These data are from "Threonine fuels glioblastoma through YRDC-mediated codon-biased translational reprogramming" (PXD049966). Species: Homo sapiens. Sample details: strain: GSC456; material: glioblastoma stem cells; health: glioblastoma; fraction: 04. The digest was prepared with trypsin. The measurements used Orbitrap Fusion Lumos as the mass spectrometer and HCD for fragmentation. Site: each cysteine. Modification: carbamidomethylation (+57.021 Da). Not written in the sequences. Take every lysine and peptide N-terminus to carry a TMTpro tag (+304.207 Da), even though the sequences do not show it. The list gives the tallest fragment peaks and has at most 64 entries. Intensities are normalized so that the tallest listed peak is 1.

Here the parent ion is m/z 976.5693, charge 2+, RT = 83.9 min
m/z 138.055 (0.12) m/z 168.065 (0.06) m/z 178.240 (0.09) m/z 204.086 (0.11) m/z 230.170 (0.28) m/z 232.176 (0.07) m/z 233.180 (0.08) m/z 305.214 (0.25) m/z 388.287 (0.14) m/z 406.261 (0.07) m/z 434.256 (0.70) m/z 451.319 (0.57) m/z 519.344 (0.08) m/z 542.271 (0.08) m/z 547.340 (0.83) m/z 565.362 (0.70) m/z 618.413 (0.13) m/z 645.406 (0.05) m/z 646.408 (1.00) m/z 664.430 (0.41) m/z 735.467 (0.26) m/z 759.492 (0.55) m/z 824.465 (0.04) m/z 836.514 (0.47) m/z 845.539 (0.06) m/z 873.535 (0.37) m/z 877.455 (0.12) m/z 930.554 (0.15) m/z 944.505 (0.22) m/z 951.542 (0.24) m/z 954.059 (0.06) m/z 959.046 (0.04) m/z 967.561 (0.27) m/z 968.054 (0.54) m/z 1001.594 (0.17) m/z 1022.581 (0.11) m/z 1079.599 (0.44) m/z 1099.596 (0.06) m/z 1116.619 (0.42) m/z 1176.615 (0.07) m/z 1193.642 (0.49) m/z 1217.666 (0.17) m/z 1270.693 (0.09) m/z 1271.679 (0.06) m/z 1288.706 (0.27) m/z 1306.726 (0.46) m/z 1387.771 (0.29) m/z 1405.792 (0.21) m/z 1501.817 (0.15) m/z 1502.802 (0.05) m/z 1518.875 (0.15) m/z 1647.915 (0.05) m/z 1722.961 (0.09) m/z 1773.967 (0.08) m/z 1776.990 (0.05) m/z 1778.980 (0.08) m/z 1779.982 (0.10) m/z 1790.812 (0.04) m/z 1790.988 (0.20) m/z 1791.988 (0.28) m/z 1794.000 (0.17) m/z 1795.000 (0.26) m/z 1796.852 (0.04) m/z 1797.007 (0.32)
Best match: ELVLNGADTAVNK (confident, 99%)
Modified residues: only the fixed ones | Molecular formula: C73[13C]14H148N18[15N]4O27 | Error: +0.3 ppm | Matched intensity: 77% | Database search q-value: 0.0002 | Protein match: Probable E3 ubiquitin-protein ligase HERC4 (HERC4, Q5GLZ8) | Residues: 878-890 | Taxon: Homo sapiens | Precursor neutral mass: 1951.124 Da | Residues the ladder does not order: none
Interpreted peaks:
m/z 138.055 (0.12)(?) m/z 168.065 (0.06)(?) m/z 178.240 (0.09)(?) m/z 204.086 (0.11)(?) m/z 230.170 (0.28)(?) m/z 232.176 (0.07)(?) m/z 233.180 (0.08)(?) m/z 305.214 (0.25)(intact tag) m/z 388.287 (0.14)(?) m/z 406.261 (0.07)(a1) m/z 434.256 (0.70)(b1) m/z 451.319 (0.57)(y1) m/z 519.344 (0.08)(a2) m/z 542.271 (0.08)(?) m/z 547.340 (0.83)(b2) m/z 565.362 (0.70)(y2) m/z 618.413 (0.13)(a3) m/z 645.406 (0.05)(?) m/z 646.408 (1.00)(b3) m/z 664.430 (0.41)(y3) m/z 735.467 (0.26)(y4) m/z 759.492 (0.55)(b4) m/z 824.465 (0.04)(?) m/z 836.514 (0.47)(y5) m/z 845.539 (0.06)(a5) m/z 873.535 (0.37)(b5) m/z 877.455 (0.12)(?) m/z 930.554 (0.15)(b6) m/z 944.505 (0.22)(?) m/z 951.542 (0.24)(y6) m/z 954.059 (0.06)(?) m/z 959.046 (0.04)(?) m/z 967.561 (0.27)(p-H2O^2) m/z 968.054 (0.54)(p-NH3^2) m/z 1001.594 (0.17)(b7) m/z 1022.581 (0.11)(y7) m/z 1079.599 (0.44)(y8) m/z 1099.596 (0.06)(b8-NH3) m/z 1116.619 (0.42)(b8) m/z 1176.615 (0.07)(y9-NH3) m/z 1193.642 (0.49)(y9) m/z 1217.666 (0.17)(b9) m/z 1270.693 (0.09)(b10-H2O) m/z 1271.679 (0.06)(b10-NH3) m/z 1288.706 (0.27)(b10) m/z 1306.726 (0.46)(y10) m/z 1387.771 (0.29)(b11) m/z 1405.792 (0.21)(y11) m/z 1501.817 (0.15)(b12) m/z 1502.802 (0.05)(?) m/z 1518.875 (0.15)(y12) m/z 1647.915 (0.05)(?) m/z 1722.961 (0.09)(?) m/z 1773.967 (0.08)(?) m/z 1776.990 (0.05)(?) m/z 1778.980 (0.08)(?) m/z 1779.982 (0.10)(?) m/z 1790.812 (0.04)(?) m/z 1790.988 (0.20)(?) m/z 1791.988 (0.28)(?) m/z 1794.000 (0.17)(?) m/z 1795.000 (0.26)(?) m/z 1796.852 (0.04)(?) m/z 1797.007 (0.32)(?)